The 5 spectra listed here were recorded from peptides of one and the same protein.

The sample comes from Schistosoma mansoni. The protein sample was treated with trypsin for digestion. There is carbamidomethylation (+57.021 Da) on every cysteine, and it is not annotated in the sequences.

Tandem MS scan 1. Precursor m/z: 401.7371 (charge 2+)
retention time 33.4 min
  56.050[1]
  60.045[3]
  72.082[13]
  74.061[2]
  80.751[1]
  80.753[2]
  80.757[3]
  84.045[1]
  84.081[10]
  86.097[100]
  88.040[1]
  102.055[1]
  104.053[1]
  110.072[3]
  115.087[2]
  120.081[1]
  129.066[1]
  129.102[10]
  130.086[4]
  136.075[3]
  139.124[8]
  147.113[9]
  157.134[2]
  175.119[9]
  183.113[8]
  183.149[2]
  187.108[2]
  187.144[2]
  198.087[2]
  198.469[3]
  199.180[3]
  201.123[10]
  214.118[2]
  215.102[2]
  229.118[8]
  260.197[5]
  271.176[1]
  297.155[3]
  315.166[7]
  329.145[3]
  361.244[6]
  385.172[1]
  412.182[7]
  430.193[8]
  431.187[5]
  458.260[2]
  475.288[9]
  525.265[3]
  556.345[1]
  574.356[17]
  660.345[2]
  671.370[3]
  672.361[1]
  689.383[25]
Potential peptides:
1. LDVNTLK	firm
Fragment annotation: [(72.08, "imm. V"), (74.06, "imm. T"), (84.08, "imm. K-NH3"), (86.10, "imm. L/I"), (88.04, "imm. D"), (129.10, "y(1)-H2O"), (130.09, "y(1)-NH3"), (147.11, "y(1)"), (187.11, "internal-DV-CO"), (201.12, "a(2)"), (214.12, "internal-VN"), (215.10, "internal-DV"), (229.12, "b(2)"), (260.20, "y(2)"), (297.16, "internal-VNT-H2O"), (315.17, "internal-VNT"), (329.15, "internal-DVN"), (361.24, "y(3)"), (430.19, "internal-DVNT"), (458.26, "y(4)-NH3"), (475.29, "y(4)"), (525.27, "b(5)-H2O"), (556.35, "y(5)-H2O"), (574.36, "y(5)"), (671.37, "y(6)-H2O"), (672.36, "y(6)-NH3"), (689.38, "y(6)")]

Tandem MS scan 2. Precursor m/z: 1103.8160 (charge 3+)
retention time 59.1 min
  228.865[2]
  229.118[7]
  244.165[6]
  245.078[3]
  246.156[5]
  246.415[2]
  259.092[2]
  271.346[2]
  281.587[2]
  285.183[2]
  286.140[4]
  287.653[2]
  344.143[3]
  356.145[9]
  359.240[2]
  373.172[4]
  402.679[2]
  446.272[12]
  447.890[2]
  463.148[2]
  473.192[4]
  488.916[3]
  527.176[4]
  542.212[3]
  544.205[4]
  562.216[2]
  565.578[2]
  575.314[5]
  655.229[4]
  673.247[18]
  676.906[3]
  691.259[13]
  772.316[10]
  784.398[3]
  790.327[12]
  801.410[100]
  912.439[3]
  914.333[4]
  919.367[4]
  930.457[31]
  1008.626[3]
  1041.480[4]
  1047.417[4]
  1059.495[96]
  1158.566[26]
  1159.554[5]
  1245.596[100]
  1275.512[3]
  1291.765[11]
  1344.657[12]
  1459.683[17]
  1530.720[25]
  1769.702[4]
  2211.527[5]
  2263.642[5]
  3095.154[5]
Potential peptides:
1. VEDESMVEQQDGDMSVADVSVEEPEESIAR	firm
Fragment annotation: [(229.12, "b(2)"), (245.08, "internal-ED"), (246.16, "y(2)"), (259.09, "internal-EE"), (286.14, "internal-VAD"), (344.14, "b(3)"), (356.15, "internal-EEP"), (359.24, "y(3)"), (373.17, "internal-SVAD"), (446.27, "y(4)"), (463.15, "internal-DESM"), (473.19, "b(4)"), (542.21, "b(5)-H2O"), (575.31, "y(5)"), (673.25, "b(6)-H2O"), (691.26, "b(6)"), (772.32, "b(7)-H2O"), (790.33, "b(7)"), (801.41, "y(7)"), (912.44, "y(8)-H2O"), (919.37, "b(8)"), (930.46, "y(8)"), (1041.48, "y(9)-H2O"), (1059.50, "y(9)"), (1158.57, "y(10)"), (1245.60, "y(11)"), (1344.66, "y(12)"), (1459.68, "y(13)"), (1530.72, "y(14)")]

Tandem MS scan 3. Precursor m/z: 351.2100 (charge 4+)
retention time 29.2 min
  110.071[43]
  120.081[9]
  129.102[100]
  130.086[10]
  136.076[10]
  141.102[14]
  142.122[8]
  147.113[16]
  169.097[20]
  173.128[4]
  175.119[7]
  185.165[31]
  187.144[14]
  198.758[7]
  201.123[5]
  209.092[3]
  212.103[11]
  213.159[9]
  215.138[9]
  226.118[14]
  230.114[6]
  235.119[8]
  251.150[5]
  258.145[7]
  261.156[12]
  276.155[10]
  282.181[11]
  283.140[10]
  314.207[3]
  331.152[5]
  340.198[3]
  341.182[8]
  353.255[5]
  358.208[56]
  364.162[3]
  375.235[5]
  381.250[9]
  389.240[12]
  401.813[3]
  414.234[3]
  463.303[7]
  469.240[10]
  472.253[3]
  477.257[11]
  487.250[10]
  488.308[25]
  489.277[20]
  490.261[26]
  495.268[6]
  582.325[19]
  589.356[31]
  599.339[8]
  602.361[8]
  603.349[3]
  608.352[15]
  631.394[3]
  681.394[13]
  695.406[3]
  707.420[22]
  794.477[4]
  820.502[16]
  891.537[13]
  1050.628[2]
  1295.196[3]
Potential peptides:
1. LGDKPAIVIHPNK	firm
Fragment annotation: [(110.07, "imm. H"), (129.10, "y(1)-H2O"), (130.09, "y(1)-NH3"), (147.11, "y(1)"), (258.15, "a(3)"), (261.16, "y(2)"), (282.18, "internal-PAI"), (340.20, "y(3)-H2O"), (341.18, "y(3)-NH3"), (358.21, "y(3)"), (381.25, "internal-PAIV"), (414.23, "b(4)"), (463.30, "internal-IVIH"), (477.26, "y(4)-H2O"), (495.27, "y(4)"), (582.33, "b(6)"), (608.35, "y(5)"), (631.39, "internal-PAIVIH"), (695.41, "b(7)"), (707.42, "y(6)"), (794.48, "b(8)"), (820.50, "y(7)"), (891.54, "y(8)")]

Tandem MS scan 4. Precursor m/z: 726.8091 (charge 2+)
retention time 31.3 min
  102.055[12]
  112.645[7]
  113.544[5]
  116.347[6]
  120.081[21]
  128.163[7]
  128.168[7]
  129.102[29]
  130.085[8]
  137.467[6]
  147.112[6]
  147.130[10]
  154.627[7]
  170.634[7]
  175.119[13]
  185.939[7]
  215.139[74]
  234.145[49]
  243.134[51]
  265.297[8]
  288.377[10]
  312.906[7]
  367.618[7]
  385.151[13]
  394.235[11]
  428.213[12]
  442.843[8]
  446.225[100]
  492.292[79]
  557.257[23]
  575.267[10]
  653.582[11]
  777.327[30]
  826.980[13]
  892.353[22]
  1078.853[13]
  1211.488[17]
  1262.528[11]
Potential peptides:
1. LENGFDSDEPDSK	firm
Fragment annotation: [(102.06, "imm. E"), (120.08, "imm. F"), (129.10, "y(1)-H2O"), (130.09, "y(1)-NH3"), (147.11, "y(1)"), (215.14, "a(2)"), (234.15, "y(2)"), (243.13, "b(2)"), (428.21, "y(4)-H2O"), (446.23, "y(4)"), (557.26, "y(5)-H2O"), (575.27, "y(5)"), (777.33, "y(7)"), (892.35, "y(8)")]

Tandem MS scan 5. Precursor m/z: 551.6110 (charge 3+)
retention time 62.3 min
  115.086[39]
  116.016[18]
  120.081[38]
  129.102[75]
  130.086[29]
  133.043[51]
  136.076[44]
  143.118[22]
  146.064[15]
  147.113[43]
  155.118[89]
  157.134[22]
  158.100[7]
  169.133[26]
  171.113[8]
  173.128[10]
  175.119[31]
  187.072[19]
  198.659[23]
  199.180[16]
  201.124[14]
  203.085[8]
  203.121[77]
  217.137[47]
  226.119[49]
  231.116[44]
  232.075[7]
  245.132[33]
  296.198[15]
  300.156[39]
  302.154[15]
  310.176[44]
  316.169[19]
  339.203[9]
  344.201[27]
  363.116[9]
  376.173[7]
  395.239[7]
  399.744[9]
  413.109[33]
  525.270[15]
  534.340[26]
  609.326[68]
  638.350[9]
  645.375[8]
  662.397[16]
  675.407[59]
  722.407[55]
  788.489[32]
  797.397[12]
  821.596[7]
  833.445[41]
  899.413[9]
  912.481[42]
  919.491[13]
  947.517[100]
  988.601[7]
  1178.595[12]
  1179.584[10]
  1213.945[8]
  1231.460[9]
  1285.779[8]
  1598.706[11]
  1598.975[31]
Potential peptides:
1. VMLMACPQLGELYK	firm
Fragment annotation: [(129.10, "y(1)-H2O"), (130.09, "y(1)-NH3"), (133.04, "imm. C(cam)"), (136.08, "imm. Y"), (147.11, "y(1)"), (203.12, "a(2)"), (231.12, "b(2)"), (300.16, "internal-LGE"), (310.18, "y(2)"), (316.17, "internal-LMA"), (339.20, "internal-PQL"), (344.20, "b(3)"), (363.12, "internal-MAC"), (376.17, "internal-MLM"), (525.27, "internal-PQLGE"), (609.33, "y(5)"), (638.35, "internal-PQLGEL"), (722.41, "y(6)"), (833.45, "y(7)-NH3"), (947.52, "y(8)"), (1178.60, "y(10)")]

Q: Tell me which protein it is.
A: Putative p30 dbc protein (G4VSY1).

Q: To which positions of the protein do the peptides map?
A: VMLMACPQLGELYK (201-214), VEDESMVEQQDGDMSVADVSVEEPEESIAR (365-394), LDVNTLK (405-411), LGDKPAIVIHPNK (497-509), LENGFDSDEPDSK (580-592).

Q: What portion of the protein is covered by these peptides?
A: 77 of 880 residues; coverage 9%.